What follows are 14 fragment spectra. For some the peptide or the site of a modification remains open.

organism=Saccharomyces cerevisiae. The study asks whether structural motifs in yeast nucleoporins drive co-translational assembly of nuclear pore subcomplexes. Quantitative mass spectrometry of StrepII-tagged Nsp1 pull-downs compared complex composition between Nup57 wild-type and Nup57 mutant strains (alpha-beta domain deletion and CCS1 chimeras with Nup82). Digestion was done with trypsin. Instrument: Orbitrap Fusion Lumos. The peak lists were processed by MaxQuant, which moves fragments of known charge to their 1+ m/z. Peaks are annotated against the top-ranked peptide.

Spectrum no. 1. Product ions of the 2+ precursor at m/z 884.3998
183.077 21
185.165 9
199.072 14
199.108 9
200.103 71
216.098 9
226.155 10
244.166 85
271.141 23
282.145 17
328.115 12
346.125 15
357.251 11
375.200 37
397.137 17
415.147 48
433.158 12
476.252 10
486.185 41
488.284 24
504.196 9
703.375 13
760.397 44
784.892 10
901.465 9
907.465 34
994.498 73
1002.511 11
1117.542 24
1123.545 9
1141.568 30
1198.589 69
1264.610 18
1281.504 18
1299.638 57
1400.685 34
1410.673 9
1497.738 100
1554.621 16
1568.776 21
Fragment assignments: 244.166 y2 +PK; 357.251 y3 +I; 901.465 y8; 1002.511 y9 +T; 1117.542 y10 +D; 1264.610 y11 +F; 346.125 b3 +(fo)-TSE; 433.158 b4 +S; 504.196 b5 +A; 226.155 y2-18; 199.072 b2-18; 328.115 b3-18; 415.147 b4-18; 486.185 b5-18
Rank 1: (fo)-TSESAFDTTANEEIPK
Conf.: 90%
Calculated mass: 1766.7847 Da
Explained intensity: 29%

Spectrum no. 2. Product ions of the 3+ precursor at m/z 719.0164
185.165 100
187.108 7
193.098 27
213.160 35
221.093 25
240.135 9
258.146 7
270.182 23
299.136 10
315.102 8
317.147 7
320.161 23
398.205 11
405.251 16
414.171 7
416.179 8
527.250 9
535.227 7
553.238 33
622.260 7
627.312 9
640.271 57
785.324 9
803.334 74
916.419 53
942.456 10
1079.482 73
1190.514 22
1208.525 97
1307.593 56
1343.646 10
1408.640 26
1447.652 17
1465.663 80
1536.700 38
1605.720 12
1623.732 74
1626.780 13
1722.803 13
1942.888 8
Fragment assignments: 416.179 y4; 553.238 y5 +H; 640.271 y6 +S; 803.334 y7 +Y; 916.419 y8 +L; 1079.482 y9 +Y; 1208.525 y10 +E; 1307.593 y11 +V; 1408.640 y12 +T; 1465.663 y13 +G; 1536.700 y14 +A; 1623.732 y15 +S; 1722.803 y16 +V; 1942.888 y18 +GY; 213.160 b2 +LV; 270.182 b3 +G; 187.108 y2-17; 535.227 y5-18; 622.260 y6-18; 785.324 y7-18; 1190.514 y10-18; 1447.652 y13-18; 1605.720 y15-18; 185.165 a2; 193.098 internal GY-28; 221.093 internal GY; 240.135 internal VSA-18; 258.146 internal VSA; 317.147 internal SAGT; 320.161 internal VGY; 527.250 internal YLYS
Rank 1: LVGYVSAGTVEYLYSHD(-h2o)DGK
Conf.: 45%
Could also be: LVGYVSAGTVEYLYSHDD(-h2o)GK, probability 40%
Too few site-determining ions to place the modification firmly.

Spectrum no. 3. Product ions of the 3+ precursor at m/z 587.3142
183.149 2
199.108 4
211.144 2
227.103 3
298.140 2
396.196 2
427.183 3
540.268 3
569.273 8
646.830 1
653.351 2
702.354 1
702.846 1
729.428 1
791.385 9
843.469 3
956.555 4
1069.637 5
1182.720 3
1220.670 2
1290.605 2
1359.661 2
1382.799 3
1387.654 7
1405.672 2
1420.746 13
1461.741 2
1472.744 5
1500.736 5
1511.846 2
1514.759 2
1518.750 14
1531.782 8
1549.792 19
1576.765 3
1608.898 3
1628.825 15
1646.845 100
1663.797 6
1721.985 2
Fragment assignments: 729.428 y6; 843.469 y7 +N; 956.555 y8 +L; 1069.637 y9 +L; 1182.720 y10 +I; 1382.799 y12 +AE; 1549.792 y13 +E(ca); 1646.845 y14 +P; 211.144 b2 +IP; 1500.736 b13; 1531.782 y13-18; 1628.825 y14-18; 183.149 a2; 1472.744 a13
Rank 1: IPEAEILLNIQNNIK and a calcium ion in place of two protons (+37.947 Da), position not fixed by the fragments
Conf.: 90%

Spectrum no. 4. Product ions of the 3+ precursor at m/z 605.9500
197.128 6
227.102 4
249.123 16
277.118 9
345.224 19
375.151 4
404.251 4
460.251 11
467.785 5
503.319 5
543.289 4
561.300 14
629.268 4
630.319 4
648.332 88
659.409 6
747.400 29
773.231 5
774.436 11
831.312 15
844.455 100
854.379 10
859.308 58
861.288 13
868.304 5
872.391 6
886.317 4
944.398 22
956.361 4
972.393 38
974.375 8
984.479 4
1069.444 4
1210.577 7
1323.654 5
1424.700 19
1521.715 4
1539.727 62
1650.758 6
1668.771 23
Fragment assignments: 345.224 y3 +AVR; 460.251 y4 +D; 561.300 y5 +T; 648.332 y6 +S; 747.400 y7 +V; 844.455 y8 +P; 1323.654 y12; 1424.700 y13 +T; 1539.727 y14 +D; 1668.771 y15 +E; 277.118 b2 +FE; 859.308 b7; 972.393 b8 +I; 1069.444 b9 +P; 543.289 y5-18; 630.319 y6-18; 1521.715 y14-18; 1650.758 y15-18; 249.123 a2; 831.312 a7; 944.398 a8; 197.128 internal PV; 375.151 internal STDA
Rank 1: FEDTNTEIPVSTDAVR, carrying a sodium ion in place of a proton (+21.982 Da) at an undetermined site
Conf.: 90%

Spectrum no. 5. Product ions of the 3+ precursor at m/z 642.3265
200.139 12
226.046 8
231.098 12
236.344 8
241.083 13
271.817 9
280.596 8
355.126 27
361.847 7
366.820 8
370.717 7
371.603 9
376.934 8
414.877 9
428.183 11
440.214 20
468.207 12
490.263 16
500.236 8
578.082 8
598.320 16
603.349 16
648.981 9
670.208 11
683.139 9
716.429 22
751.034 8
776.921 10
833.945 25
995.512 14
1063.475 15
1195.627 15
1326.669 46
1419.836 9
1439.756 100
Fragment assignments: 490.263 y5; 603.349 y6 +L; 716.429 y7 +L; 995.512 y9 +E(na)Q; 1195.627 y11 +SI; 598.320 y11(2+); 1326.669 y12 +M; 1439.756 y13 +L; 776.921 y14(2+) +I; 833.945 y15(2+) +N; 241.083 b2-18; 355.126 b3-18; 468.207 b4-18; 1063.475 b9-18; 231.098 a2
Rank 1: EENILMSIEQLLNGATK, carrying a sodium ion in place of a proton (+21.982 Da) at an undetermined site
Conf.: 90%

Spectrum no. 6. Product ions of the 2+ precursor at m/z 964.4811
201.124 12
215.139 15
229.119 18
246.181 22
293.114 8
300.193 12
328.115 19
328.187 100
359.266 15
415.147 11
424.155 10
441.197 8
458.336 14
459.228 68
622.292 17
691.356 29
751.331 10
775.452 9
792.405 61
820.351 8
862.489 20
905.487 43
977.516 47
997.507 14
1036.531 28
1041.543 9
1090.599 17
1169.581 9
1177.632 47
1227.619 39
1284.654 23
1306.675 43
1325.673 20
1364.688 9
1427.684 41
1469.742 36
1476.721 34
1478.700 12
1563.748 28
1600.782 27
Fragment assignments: 246.181 y2 +VK; 359.266 y3 +I; 458.336 y4 +V; 775.452 y7 +TTD; 862.489 y8 +S; 977.516 y9 +D; 1090.599 y10 +L; 1177.632 y11 +S; 1306.675 y12 +E; 1469.742 y13 +Y; 1600.782 y14 +M; 229.119 b2 +(fo)-SL; 328.187 b3 +V; 459.228 b4 +M; 622.292 b5 +Y; 751.331 b6 +E; 820.351 b7-18; 201.124 a2; 300.193 a3; 293.114 internal YE; 424.155 internal MYE
Rank 1: (fo)-SLVMYESLDSTTDVIVK
Conf.: 85%
Calculated mass: 1926.9496 Da
Explained intensity: 55%

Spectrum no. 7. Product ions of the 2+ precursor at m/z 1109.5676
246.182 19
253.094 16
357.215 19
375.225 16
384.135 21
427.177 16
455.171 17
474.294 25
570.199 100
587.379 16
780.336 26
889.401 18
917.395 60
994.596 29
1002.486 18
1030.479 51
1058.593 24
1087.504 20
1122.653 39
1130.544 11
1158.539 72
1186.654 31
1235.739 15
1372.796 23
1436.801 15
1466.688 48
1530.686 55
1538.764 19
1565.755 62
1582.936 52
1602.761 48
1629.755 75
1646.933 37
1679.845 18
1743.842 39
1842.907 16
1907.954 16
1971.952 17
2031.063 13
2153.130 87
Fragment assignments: 246.182 y2 +VK; 375.225 y3 +E; 474.294 y4 +V; 587.379 y5 +I; 1058.593 y10; 1186.654 y12 +GA; 1436.801 y14 +HI; 1646.933 y16 +PL; 455.171 b4; 570.199 b5 +D; 780.336 b7 +PL; 917.395 b8 +H; 1030.479 b9 +I; 1087.504 b10 +G; 1158.539 b11 +A; 1530.686 b15; 1629.755 b16 +V; 357.215 y3-18; 994.596 y10-64; 1122.653 y12-64; 1235.739 y13-64; 1372.796 y14-64; 1582.936 y16-64; 1466.688 b15-64; 1565.755 b16-64; 427.177 a4; 889.401 a8; 1002.486 a9; 1130.544 a11; 253.094 internal HD; 384.135 internal DMH
Rank 1: ADMHDPLHIGAPM(ox)AGVIVEVK at M+2
Conf.: 99%
Calculated mass: 2215.1129 Da
Explained intensity: 79%

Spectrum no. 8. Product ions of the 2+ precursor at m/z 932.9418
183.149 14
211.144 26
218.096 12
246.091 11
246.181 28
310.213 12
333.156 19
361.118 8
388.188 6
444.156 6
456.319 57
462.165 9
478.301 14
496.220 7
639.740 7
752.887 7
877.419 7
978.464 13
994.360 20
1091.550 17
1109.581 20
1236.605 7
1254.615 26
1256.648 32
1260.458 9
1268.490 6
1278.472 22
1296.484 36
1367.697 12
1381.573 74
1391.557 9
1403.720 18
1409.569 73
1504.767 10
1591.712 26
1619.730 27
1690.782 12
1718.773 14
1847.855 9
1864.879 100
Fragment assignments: 246.181 y2 +VK; 456.319 y4 +PL; 1109.581 y10; 1256.648 y11 +F; 1403.720 y12 +F; 1504.767 y13 +T; 752.887 y13(2+); 246.091 b2 +NM; 361.118 b3 +D; 462.165 b4 +T; 994.360 b8; 1296.484 b11 +QSS; 1409.569 b12 +I; 1718.773 b15 +PLV; 444.156 b4-18; 1278.472 b11-18; 1391.557 b12-18; 218.096 a2; 1268.490 a11; 1381.573 a12; 1690.782 a15; 1864.879 precursor; 183.149 internal IP-28; 211.144 internal IP; 310.213 internal PLV
Rank 1: NMDTFFTDQSSIPLVK and a sodium ion in place of a proton (+21.982 Da), position not fixed by the fragments
Conf.: 90%

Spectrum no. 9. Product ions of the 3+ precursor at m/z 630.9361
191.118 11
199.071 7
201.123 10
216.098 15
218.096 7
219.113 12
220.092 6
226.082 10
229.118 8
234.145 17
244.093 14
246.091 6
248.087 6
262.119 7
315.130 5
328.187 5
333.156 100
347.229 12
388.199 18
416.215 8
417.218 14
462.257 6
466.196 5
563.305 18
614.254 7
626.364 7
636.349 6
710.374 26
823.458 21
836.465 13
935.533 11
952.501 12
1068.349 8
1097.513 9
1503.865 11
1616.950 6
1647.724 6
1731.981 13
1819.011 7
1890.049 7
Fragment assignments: 234.145 y2 +SK; 347.229 y3 +I; 462.257 y4 +D; 563.305 y5 +T; 710.374 y6 +F; 823.458 y7 +I; 952.501 y8 +E; 1647.724 y14; 244.093 b2 +NE; 315.130 b3 +A; 1068.349 b9; 226.082 b2-18; 216.098 a2
Rank 1: NEASENQLEIFTDISK, carrying an iron(III) ion in place of three protons (+52.911 Da) at an undetermined site
Conf.: 90%

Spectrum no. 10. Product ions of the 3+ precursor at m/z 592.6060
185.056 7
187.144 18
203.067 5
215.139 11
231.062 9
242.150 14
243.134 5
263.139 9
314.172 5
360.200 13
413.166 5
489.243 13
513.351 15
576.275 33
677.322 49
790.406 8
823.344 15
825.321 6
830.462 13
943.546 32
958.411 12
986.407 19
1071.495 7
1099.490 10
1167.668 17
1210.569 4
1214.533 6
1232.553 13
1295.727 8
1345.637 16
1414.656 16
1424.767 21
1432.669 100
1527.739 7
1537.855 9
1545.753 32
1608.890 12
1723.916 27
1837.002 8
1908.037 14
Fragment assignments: 360.200 y3 +ANR; 489.243 y4 +E; 576.275 y5 +S; 677.322 y6 +T; 790.406 y7 +L; 1232.553 y10 +QE(na)Y; 1345.637 y11 +I; 1432.669 y12 +S; 1545.753 y13 +I; 231.062 b2 +DD; 823.344 b7; 986.407 b8 +Y; 1099.490 b9 +L; 1214.533 y10-18; 1414.656 y12-18; 1527.739 y13-18; 413.166 b4-18; 203.067 a2; 958.411 a8; 1071.495 a9; 187.144 internal LT-28; 215.139 internal LT; 242.150 internal IQ
Rank 1: DDISIQEYLTSEANR with a sodium ion in place of a proton (+21.982 Da); the site is not settled
Conf.: 90%

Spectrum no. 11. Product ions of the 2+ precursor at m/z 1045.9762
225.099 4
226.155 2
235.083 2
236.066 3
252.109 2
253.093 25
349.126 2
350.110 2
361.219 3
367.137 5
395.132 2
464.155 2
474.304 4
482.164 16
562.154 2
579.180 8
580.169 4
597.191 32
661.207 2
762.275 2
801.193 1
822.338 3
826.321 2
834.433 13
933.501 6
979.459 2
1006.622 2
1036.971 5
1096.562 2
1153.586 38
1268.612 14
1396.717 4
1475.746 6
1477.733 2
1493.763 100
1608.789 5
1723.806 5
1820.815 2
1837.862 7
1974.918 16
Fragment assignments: 361.219 y3 +SVR; 474.304 y4 +I; 834.433 y8; 933.501 y9 +V; 1096.562 y10 +Y; 1153.586 y11 +G; 1268.612 y12 +D; 1396.717 y13 +K; 1493.763 y14 +P; 1608.789 y15 +D; 1723.806 y16 +D; 1837.862 y17 +N; 1974.918 y18 +H; 253.093 b2 +DH; 367.137 b3 +N; 482.164 b4 +D; 597.191 b5 +D; 822.338 b7 +PK; 1475.746 y14-18; 235.083 b2-18; 349.126 b3-18; 350.110 b3-17; 464.155 b4-18; 579.180 b5-18; 580.169 b5-17; 225.099 a2; 1036.971 precursor-17(2+); 226.155 internal PK; 252.109 internal HN
Rank 1: DHNDDPKDGYVSGSEISVR at M+1
Conf.: 99%
Calculated mass: 2088.9348 Da
Explained intensity: 94%

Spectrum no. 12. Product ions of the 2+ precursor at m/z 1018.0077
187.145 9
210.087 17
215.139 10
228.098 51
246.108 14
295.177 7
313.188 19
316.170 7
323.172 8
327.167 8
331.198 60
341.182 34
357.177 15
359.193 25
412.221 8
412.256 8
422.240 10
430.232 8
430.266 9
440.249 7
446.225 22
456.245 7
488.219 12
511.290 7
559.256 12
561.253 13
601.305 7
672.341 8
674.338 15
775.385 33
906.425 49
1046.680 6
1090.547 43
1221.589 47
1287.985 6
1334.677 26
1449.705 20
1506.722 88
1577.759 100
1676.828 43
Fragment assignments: 331.198 y3 +PSK; 446.225 y4 +D; 561.253 y5 +D; 674.338 y6 +L; 775.385 y7 +T; 906.425 y8 +M; 1090.547 y10 +AI; 1221.589 y11 +M; 1334.677 y12 +I; 1449.705 y13 +D; 1506.722 y14 +G; 1577.759 y15 +A; 1676.828 y16 +V; 246.108 b3 +GST; 359.193 b4 +I; 313.188 y3-18; 228.098 b3-18; 341.182 b4-18; 440.249 b5-18; 511.290 b6-18; 187.145 internal TI-28; 215.139 internal TI; 316.170 internal IMA; 357.177 internal AGDI
Rank 1: GSTIVAGDIMAIMTLDDPSK
Conf.: 99%
Calculated mass: 2034.0013 Da
Explained intensity: 84%

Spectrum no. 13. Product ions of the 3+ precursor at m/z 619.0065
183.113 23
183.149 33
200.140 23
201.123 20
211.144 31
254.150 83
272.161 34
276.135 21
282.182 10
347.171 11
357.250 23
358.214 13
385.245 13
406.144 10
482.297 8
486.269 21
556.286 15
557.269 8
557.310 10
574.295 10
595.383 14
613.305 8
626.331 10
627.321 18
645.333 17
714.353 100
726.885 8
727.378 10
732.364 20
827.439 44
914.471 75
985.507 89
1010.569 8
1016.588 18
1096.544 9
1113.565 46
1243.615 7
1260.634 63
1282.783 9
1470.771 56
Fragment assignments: 574.295 y5; 645.333 y6 +A; 714.353 y7 +S(-h2o); 827.439 y8 +L; 914.471 y9 +S; 985.507 y10 +A; 1113.565 y11 +Q; 1260.634 y12 +F; 1470.771 y14 +PI; 201.123 b2 +LS; 272.161 b3 +A; 385.245 b4 +L; 482.297 b5 +P; 595.383 b6 +I; 556.286 y5-18; 557.269 y5-17; 627.321 y6-18; 1096.544 y11-17; 1243.615 y12-17; 726.885 y14-18(2+); 727.378 y14-17(2+); 183.113 b2-18; 254.150 b3-18; 1010.569 b10-18; 357.250 a4; 183.149 internal LP-28; 211.144 internal LP; 276.135 internal FQ; 282.182 internal ALP; 347.171 internal FQA; 358.214 internal PIF; 486.269 internal PIFQ; 557.310 internal PIFQA
Rank 1: LSALPIFQASLS(-h2o)ASQSPR
Conf.: 80%

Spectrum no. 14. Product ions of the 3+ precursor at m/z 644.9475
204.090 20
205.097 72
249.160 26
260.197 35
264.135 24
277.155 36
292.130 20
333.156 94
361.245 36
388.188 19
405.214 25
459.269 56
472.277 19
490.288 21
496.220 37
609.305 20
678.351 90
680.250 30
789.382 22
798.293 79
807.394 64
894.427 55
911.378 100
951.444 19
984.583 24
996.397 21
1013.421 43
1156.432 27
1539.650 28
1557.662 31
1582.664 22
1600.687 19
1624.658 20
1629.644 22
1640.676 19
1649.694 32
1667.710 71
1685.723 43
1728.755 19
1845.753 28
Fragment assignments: none
Rank 1: none found